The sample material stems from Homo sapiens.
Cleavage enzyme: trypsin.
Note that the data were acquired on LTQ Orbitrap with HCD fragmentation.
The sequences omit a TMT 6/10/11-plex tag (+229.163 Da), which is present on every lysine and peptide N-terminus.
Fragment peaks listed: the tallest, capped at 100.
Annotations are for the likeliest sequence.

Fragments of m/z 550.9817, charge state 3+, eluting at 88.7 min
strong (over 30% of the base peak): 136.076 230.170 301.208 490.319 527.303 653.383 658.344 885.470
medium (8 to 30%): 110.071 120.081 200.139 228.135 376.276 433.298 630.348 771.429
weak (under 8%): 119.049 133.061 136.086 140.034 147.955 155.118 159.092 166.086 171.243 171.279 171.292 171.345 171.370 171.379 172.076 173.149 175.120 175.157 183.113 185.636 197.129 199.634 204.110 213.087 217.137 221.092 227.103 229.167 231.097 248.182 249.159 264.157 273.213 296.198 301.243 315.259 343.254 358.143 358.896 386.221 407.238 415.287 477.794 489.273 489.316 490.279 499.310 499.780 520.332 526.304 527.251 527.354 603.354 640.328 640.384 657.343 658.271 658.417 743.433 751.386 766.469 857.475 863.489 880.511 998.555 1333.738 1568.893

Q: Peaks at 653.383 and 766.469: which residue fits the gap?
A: A difference of 113.086 is observed; it matches leucine or isoleucine (L/I), residue mass 113.084.

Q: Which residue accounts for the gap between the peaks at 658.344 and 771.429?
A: The step is 113.085; leucine or isoleucine (L/I) has residue mass 113.084 and matches it.

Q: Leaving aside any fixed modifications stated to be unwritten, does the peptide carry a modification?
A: No, there is none to report.

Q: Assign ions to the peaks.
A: y1 +K (376.276), y2 +G (433.298), y3 +G (490.319), y4 +Y (653.383), y5 +L (766.469), y6 +N (880.511), b1 +A (301.208), b3 +PE (527.303), b4 +M (658.344), b5 +I (771.429), b6 +N (885.470), b7 +L (998.555), y2-H2O (415.287), y6-NH3 (863.489), b4-H2O (640.328), a1 (273.213), a3 (499.310), a4 (630.348), a5 (743.433), a6 (857.475), IN-CO internal (200.139), YG internal (221.092), PE internal (227.103), IN internal (228.135), PEM internal (358.143), immonium Y (136.076), intact tag (230.170)

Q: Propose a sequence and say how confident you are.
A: APEMINLYGGK - near certain

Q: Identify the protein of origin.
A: BMP-2-inducible protein kinase (BMP2K, Q9NSY1), residues 231 to 241.